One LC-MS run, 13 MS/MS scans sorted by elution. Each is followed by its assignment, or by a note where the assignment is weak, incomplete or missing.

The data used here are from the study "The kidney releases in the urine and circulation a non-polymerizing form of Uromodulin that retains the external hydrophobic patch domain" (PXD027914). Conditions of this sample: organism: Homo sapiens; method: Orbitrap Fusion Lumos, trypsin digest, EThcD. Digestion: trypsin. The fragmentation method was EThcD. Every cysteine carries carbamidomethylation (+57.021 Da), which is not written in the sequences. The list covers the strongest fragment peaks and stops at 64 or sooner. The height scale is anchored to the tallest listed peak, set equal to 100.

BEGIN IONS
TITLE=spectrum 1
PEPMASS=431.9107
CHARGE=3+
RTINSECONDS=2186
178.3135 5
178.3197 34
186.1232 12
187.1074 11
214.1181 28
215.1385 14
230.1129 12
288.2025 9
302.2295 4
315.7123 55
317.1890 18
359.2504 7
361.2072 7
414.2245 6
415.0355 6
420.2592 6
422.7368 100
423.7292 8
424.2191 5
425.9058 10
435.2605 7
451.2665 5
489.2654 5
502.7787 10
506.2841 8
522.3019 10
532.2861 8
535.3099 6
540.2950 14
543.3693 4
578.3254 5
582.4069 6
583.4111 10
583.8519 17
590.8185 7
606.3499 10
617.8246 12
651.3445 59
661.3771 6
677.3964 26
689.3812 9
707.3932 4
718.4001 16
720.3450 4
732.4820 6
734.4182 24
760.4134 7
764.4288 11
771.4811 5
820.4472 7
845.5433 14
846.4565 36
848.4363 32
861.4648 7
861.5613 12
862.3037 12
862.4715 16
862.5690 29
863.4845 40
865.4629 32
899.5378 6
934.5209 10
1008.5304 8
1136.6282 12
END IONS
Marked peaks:
215.1385 b2
288.2025 z2+1
361.2072 c3
425.9058 parent-18^3
489.2654 c4
532.2861 z9^2
535.3099 z4
540.2950 y9^2
590.8185 y10^2
606.3499 z5
689.3812 c6
707.3932 z6
760.4134 c7
861.4648 c8
934.5209 z8
1008.5304 c9
1136.6282 c10
Peptide candidates: {"LTEQVTATFKR": 0.90}
Calculated monoisotopic mass: 1292.7089 Da; Order taken from the database: none

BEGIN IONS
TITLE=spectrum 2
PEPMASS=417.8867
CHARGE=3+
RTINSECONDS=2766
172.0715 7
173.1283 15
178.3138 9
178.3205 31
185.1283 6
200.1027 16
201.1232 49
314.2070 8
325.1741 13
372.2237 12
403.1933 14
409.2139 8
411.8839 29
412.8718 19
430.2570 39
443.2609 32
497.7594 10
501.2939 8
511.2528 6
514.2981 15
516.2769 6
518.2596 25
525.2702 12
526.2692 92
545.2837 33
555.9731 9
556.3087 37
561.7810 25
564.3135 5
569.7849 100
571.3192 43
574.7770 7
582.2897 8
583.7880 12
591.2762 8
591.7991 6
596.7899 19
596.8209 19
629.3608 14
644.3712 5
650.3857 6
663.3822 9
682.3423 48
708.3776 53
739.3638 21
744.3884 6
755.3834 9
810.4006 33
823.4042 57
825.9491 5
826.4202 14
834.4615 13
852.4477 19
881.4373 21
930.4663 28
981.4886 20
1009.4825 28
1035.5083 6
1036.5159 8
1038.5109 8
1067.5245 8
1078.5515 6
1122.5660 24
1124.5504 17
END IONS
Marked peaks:
173.1283 a2
200.1027 internal AAG
201.1232 b2
372.2237 c4
411.8839 parent-18^3
430.2570 z3
443.2609 c5
497.7594 y9^2
514.2981 c6
518.2596 z10^2
526.2692 y10^2
545.2837 z4
569.7849 y11^2
571.3192 c7
682.3423 z5
708.3776 c8
739.3638 z6
755.3834 y6
810.4006 z7
823.4042 c9
826.4202 y7
881.4373 z8
1009.4825 c10
1035.5083 z10
1036.5159 z10+1
1122.5660 c11
Peptide candidates: {"LSGPAAGHDWLK": 0.99}
Calculated monoisotopic mass: 1250.6408 Da; Order taken from the database: none

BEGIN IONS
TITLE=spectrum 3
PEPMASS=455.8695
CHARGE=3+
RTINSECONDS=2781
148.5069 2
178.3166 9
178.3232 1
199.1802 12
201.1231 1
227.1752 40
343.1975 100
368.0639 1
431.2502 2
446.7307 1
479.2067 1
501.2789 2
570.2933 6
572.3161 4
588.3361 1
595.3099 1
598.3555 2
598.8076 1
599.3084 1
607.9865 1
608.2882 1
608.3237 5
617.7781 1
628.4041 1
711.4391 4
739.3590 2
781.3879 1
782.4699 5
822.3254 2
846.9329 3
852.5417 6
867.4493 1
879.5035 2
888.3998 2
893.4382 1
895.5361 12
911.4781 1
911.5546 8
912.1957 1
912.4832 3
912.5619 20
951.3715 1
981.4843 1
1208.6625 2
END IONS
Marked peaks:
479.2067 c4
617.7781 y10^2
822.3254 c7
888.3998 z7
951.3715 c8
Peptide candidates: {"MGWSMPDEREK": 0.90}
Calculated monoisotopic mass: 1364.5853 Da; Order taken from the database: G2-S4, M5-D7, R9-K11

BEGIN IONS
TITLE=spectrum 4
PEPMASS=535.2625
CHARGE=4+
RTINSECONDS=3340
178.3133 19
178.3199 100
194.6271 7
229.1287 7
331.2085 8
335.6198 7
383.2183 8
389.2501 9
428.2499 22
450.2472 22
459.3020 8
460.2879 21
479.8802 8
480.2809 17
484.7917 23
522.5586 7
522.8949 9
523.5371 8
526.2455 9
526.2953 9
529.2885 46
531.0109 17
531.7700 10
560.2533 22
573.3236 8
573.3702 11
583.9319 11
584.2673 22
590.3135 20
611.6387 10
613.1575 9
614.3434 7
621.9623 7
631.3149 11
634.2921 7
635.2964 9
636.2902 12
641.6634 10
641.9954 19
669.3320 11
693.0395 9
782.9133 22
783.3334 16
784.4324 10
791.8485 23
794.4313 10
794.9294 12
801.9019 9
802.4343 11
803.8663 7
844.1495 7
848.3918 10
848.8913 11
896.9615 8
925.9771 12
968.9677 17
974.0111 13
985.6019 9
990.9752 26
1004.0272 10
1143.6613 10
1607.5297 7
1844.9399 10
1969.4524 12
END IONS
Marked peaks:
331.2085 c3
389.2501 y3
460.2879 y4
522.5586 b15^3
522.8949 b15^3 iso1
531.0109 parent-17^4
560.2533 b16^3
573.3702 y5
583.9319 b17^3
584.2673 b17^3 iso1
634.2921 c12^2
783.3334 b15^2
791.8485 c15^2
848.3918 c16^2
848.8913 c16^2 iso1
968.9677 z18^2
990.9752 c19^2
Peptide candidates: {"QGKEDCHGAPLGDAEIALTR": 0.90}
Calculated monoisotopic mass: 2137.0222 Da; Order taken from the database: Q1-G2, E4-G12, D13-E15, L18-T19

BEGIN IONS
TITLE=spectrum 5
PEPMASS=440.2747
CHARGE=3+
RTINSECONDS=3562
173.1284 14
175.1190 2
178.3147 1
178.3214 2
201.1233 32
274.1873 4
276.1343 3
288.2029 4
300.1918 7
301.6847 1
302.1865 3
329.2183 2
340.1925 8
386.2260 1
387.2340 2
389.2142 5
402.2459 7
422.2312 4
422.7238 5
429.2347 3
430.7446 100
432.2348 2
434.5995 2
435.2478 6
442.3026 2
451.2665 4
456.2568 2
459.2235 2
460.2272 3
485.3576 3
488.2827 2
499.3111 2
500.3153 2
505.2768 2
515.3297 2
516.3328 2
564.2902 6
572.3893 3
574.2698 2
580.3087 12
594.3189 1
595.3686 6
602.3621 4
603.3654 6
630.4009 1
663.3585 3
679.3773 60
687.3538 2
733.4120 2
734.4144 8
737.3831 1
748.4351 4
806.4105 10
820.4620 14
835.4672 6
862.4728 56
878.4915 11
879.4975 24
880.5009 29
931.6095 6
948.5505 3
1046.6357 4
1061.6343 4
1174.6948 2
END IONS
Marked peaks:
274.1873 c2
389.2142 c3
434.5995 parent-17^3
485.3576 z4
488.2827 c4
572.3893 z5
595.3686 c10^2
748.4351 c6
835.4672 c7
931.6095 z8
948.5505 c8
1046.6357 z9
1061.6343 c9
1174.6948 z10
Peptide candidates: {"KQDVIFSLLKK": 0.90}
Calculated monoisotopic mass: 1317.8020 Da; Order taken from the database: I5-F6

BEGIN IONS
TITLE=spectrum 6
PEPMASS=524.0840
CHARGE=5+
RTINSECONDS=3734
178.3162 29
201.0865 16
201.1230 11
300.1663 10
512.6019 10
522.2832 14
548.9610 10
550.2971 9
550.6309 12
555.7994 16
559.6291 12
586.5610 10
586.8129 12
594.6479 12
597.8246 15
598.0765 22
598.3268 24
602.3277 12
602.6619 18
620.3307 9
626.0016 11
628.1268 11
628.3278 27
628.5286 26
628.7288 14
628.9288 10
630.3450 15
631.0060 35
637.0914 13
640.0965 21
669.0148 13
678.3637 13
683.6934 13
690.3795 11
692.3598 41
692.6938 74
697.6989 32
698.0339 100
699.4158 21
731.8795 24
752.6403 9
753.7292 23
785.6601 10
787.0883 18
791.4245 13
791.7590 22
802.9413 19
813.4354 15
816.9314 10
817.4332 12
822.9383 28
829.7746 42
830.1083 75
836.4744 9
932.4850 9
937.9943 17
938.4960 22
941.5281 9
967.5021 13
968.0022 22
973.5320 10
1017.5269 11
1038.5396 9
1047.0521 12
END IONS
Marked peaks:
201.1230 a2
522.2832 y14^3
548.9610 c15^3
555.7994 z9^2
559.6291 z15^3
594.6479 c16^3
602.3277 z16^3
602.6619 z16^3 iso1
678.3637 z18^3
690.3795 c12^2
699.4158 z6
753.7292 z20^3
787.0883 c21^3
791.4245 z21^3
791.7590 z21^3 iso1
813.4354 c7
822.9383 c15^2
829.7746 c22^3
830.1083 c22^3 iso1
836.4744 z7
941.5281 c8
973.5320 z8
Peptide candidates: {"LDLEPIDKQVPNAGHHHLLVDQK": 0.99}
Calculated monoisotopic mass: 2615.3820 Da; Order taken from the database: L1-D2, E4-P5, I6-D7, V10-N12, A13-G14, L18-D21

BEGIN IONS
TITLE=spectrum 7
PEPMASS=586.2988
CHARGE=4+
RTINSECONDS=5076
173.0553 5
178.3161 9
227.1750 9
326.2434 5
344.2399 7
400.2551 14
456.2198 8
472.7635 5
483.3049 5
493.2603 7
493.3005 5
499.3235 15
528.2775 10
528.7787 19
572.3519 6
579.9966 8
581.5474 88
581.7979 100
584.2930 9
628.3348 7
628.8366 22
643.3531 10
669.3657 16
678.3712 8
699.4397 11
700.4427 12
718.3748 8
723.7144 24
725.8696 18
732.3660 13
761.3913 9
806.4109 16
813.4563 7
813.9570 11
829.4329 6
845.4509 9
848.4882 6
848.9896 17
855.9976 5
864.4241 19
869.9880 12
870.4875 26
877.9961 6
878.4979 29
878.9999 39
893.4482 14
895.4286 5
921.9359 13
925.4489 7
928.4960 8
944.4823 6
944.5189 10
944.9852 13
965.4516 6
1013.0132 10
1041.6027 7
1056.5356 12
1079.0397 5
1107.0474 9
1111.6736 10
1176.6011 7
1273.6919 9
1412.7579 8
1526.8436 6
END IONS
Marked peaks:
456.2198 c4
499.3235 y5-18
581.7979 parent-18^4
584.2930 c10^2
725.8696 c13^2
732.3660 c6
806.4109 z15^2
864.4241 c15^2
893.4482 z8
921.9359 c16^2
944.4823 z17^2
944.9852 z17^2 iso1
965.4516 c17^2
1013.0132 z18^2
1056.5356 z19^2
1107.0474 c20^2
1176.6011 z11
Peptide candidates: {"VDSHLYSGYKVPSNYDSLIGK": 0.99}
Calculated monoisotopic mass: 2341.1590 Da; Order taken from the database: V1-D2, L5-Y6, S7-K10, V11-S13, N14-Y15, L18-G20

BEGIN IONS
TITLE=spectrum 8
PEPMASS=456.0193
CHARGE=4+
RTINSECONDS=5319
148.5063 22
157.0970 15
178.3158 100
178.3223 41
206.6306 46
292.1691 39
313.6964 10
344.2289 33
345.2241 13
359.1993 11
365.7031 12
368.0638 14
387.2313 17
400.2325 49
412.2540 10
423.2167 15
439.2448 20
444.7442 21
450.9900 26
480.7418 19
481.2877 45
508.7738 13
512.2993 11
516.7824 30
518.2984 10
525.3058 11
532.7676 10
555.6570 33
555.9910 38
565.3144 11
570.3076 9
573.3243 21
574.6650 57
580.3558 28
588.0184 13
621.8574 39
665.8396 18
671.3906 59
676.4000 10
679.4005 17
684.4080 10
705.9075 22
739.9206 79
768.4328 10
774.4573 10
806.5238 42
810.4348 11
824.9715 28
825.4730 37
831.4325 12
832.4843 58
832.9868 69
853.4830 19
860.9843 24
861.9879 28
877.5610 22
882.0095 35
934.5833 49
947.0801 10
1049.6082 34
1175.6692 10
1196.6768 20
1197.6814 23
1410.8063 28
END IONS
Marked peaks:
157.0970 b2
206.6306 z3^2
313.6964 z5^2
344.2289 c4
387.2313 z6^2
412.2540 z3
444.7442 z7^2
481.2877 c5
508.7738 z9^2
516.7824 y9^2
525.3058 c11^2
555.6570 y15^3
555.9910 y15^3 iso1
565.3144 z10^2
573.3243 y10^2
574.6650 y16^3
580.3558 c6
621.8574 z11^2
671.3906 z12^2
679.4005 y12^2
705.9075 c14^2
739.9206 z13^2
768.4328 z14^2
774.4573 z6+1
806.5238 c8
824.9715 z15^2
825.4730 z15^2 iso1
832.4843 c16^2
832.9868 y15^2
853.4830 z16^2
877.5610 c9
934.5833 c10
1049.6082 c11
1196.6768 c12
1197.6814 c12 iso1
1410.8063 c14
Peptide candidates: {"VGLGHVIIAGDFLTRPR": 0.75, "VGLGHVIIAGDFITRPR": 0.25}
Mass alone cannot separate the I and L versions.

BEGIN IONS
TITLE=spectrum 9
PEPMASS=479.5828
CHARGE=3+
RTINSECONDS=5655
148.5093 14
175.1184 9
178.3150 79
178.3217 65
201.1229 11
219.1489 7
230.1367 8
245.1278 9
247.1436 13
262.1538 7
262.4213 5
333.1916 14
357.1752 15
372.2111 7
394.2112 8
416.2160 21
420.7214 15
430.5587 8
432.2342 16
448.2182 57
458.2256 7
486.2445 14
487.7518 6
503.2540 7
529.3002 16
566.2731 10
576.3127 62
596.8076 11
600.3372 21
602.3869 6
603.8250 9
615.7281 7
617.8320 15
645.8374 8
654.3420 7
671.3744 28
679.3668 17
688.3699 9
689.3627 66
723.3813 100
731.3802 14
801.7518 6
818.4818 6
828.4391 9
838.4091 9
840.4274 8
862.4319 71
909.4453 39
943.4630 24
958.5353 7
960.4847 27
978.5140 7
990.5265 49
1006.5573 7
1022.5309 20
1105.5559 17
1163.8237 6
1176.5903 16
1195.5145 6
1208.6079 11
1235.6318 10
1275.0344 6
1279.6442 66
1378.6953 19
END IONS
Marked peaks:
175.1184 y1
230.1367 z2
245.1278 b2
262.1538 c2
333.1916 c3
416.2160 z3
430.5587 y11^3
432.2342 y3
448.2182 c4
503.2540 b9^2
529.3002 z4
576.3127 c5
596.8076 y10^2
600.3372 z5
723.3813 c6
731.3802 y6
838.4091 c7
862.4319 z7
909.4453 c8
990.5265 z8
1022.5309 c9
1105.5559 z9
1176.5903 z10
1208.6079 c10
1279.6442 c11
Peptide candidates: {"FPADKFDALWAR": 0.99}
Calculated monoisotopic mass: 1435.7248 Da; Order taken from the database: none

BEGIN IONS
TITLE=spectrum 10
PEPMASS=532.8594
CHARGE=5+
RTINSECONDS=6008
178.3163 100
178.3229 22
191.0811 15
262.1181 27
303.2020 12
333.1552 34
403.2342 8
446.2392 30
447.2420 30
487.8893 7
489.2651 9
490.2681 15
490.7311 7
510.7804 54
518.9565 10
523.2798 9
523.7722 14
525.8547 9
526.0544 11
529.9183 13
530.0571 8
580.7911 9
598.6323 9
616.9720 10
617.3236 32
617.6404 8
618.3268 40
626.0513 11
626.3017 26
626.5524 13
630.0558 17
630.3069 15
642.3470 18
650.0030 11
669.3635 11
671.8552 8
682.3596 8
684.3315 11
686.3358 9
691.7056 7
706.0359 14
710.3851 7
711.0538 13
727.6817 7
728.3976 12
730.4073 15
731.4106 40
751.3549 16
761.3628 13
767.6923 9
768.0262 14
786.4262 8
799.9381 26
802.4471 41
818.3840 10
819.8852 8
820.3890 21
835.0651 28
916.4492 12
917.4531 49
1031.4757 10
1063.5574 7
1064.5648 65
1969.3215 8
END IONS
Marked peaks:
580.7911 z10^2
598.6323 y15^3
616.9720 z16^3
684.3315 c6
686.3358 z6
751.3549 c13^2
767.6923 z20^3
768.0262 z20^3 iso1
819.8852 c14^2
835.0651 c22^3
1031.4757 c9
Peptide candidates: {"[Acetyl]-TSLHADEAFLGHYHLSHDPFAPR": 0.90}
Calculated monoisotopic mass: 2659.2568 Da; Order taken from the database: T1-L3, H4-D6, L10-Y13, L15-H17, D18-P22

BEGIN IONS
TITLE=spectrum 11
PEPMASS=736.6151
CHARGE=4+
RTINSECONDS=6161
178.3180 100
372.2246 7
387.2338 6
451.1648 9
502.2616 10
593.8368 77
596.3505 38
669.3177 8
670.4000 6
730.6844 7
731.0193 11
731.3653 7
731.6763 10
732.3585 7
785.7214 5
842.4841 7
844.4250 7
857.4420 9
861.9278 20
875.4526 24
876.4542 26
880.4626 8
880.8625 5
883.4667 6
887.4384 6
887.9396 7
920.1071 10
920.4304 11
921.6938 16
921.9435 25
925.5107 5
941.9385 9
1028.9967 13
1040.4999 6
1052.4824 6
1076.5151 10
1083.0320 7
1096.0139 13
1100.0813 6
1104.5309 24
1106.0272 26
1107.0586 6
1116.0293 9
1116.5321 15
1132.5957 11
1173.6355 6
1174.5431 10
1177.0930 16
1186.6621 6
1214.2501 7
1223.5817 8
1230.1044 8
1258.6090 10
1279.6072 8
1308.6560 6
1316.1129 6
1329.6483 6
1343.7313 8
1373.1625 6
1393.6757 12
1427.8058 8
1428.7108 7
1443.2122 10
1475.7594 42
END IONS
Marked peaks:
387.2338 c4
502.2616 c5
669.3177 z11^2
732.3585 parent-17^4
842.4841 z7
861.9278 c16^2
887.4384 z15^2
887.9396 z15^2 iso1
941.9385 c17^2
1028.9967 z18^2
1116.0293 c20^2
1116.5321 c20^2 iso1
1223.5817 b12-18
1230.1044 y21^2
1258.6090 c12
1393.6757 c25^2
Peptide candidates: {"LGAQDCLLEPGSLVHDCYGKDVIVER": 0.90}
Calculated monoisotopic mass: 2942.4266 Da; Order taken from the database: L1-Q4, C6-L8, E9-G11, L13-H15, Y18-G19, D21-E25

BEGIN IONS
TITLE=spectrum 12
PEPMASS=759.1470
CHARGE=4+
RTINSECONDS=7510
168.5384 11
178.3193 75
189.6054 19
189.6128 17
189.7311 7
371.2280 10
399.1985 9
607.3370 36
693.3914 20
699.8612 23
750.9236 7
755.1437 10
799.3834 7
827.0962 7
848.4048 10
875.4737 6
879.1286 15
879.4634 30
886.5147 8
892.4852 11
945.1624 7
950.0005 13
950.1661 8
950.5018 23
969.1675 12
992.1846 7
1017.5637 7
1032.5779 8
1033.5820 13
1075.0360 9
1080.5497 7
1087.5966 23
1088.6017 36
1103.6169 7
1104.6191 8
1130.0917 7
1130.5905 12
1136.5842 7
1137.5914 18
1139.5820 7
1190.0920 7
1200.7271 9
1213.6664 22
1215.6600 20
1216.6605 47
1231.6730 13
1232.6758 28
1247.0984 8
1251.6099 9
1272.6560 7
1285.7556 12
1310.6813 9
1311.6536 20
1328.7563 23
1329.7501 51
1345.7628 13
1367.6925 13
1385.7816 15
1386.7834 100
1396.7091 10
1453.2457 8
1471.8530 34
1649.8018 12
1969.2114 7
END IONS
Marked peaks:
399.1985 b4
693.3914 z13^2
827.0962 y23^3
875.4737 c9
879.1286 y25^3
879.4634 y25^3 iso1
892.4852 z17^2
950.0005 z18^2
950.1661 y27^3
950.5018 y27^3 iso1
1080.5497 z20^2
1130.0917 z21^2
1130.5905 z21^2 iso1
1136.5842 c11
1247.0984 c24^2
1251.6099 c12
1367.6925 c26^2
1385.7816 z13
1386.7834 z13+1
1649.8018 c16
Peptide candidates: {"GQNVGVFGVNFDNVQGAELKEASDKLGIK": 0.90}
Calculated monoisotopic mass: 3032.5567 Da; Order taken from the database: G1-Q2, N3-V4, G5-V6, F7-G8, N10-F11, N13-G16, A17-D24, K25-L26, G27-K29

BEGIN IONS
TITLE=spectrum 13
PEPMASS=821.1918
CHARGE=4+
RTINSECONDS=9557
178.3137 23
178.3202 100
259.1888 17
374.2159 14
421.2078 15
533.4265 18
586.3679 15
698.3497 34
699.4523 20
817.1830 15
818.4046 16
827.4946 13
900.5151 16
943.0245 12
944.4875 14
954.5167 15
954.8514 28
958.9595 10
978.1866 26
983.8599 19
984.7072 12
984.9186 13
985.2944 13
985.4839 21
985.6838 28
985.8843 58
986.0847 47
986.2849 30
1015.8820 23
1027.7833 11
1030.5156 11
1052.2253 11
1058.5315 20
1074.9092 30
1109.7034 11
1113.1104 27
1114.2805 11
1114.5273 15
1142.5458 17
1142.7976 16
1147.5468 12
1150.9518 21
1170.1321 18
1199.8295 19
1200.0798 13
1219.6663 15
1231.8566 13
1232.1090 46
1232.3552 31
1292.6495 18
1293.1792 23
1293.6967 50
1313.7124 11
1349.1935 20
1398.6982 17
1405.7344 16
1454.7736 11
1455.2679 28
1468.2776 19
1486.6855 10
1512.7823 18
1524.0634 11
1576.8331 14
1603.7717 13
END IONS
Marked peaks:
259.1888 z2
374.2159 z3
421.2078 b4
586.3679 z5
698.3497 c6
699.4523 z6
900.5151 y16^2
943.0245 z17^2
944.4875 c8
954.5167 y25^3
954.8514 y25^3 iso1
978.1866 z26^3
1015.8820 z27^3
1058.5315 c9
1109.7034 z10
1113.1104 z20^2
1170.1321 z21^2
1219.6663 z22^2
1292.6495 c23^2
1349.1935 c24^2
1398.6982 c12
1405.7344 c25^2
1455.2679 c26^2
1512.7823 c27^2
1576.8331 c28^2
Peptide candidates: {"GYLSPYFVNKPDTM[Oxidation]VAELDSPLILLVDKK": 0.99}
Calculated monoisotopic mass: 3280.7305 Da; Order taken from the database: G1-Y2, P5-Y6, K10-D12, M14-D19, S20-I23